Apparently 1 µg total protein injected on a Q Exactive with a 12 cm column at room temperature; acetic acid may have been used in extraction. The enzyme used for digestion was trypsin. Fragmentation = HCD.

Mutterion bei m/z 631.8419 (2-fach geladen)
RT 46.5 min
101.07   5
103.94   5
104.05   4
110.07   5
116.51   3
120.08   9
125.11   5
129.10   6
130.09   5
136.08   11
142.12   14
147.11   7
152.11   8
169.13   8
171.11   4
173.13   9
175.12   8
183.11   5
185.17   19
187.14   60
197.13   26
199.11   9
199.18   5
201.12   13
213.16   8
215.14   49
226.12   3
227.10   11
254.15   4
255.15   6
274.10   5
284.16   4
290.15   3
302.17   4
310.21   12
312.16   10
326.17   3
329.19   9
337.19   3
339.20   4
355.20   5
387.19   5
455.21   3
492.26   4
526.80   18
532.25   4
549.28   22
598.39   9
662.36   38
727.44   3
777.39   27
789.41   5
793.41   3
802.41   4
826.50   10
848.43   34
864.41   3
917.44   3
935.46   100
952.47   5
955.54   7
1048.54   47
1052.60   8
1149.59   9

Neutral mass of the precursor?
Result 1261.669 Da; calc: (m/z − 1.00728) × 2.

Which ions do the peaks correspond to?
{"175.12": "y1", "329.19": "y3", "492.26": "y4", "549.28": "y5", "662.36": "y6", "777.39": "y7", "848.43": "y8", "935.46": "y9", "1048.54": "y10", "1149.59": "y11", "215.14": "b2", "255.15": "y2-17", "312.16": "y3-17", "532.25": "y5-17", "197.13": "b2-18", "310.21": "b3-18", "187.14": "a2", "171.11": "int. LG", "173.13": "int. IS-28", "183.11": "int. IS-18", "201.12": "int. IS", "274.10": "int. SAD", "284.16": "int. TIS-18", "302.17": "int. TIS", "387.19": "int. ISAD", "136.08": "imm. Y"}

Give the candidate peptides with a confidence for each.
LTISADLGYGPR (0.99)

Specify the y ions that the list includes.
y1, y3, y4, y5, y6, y7, y8, y9, y10 and y11.

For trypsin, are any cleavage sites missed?
It has none.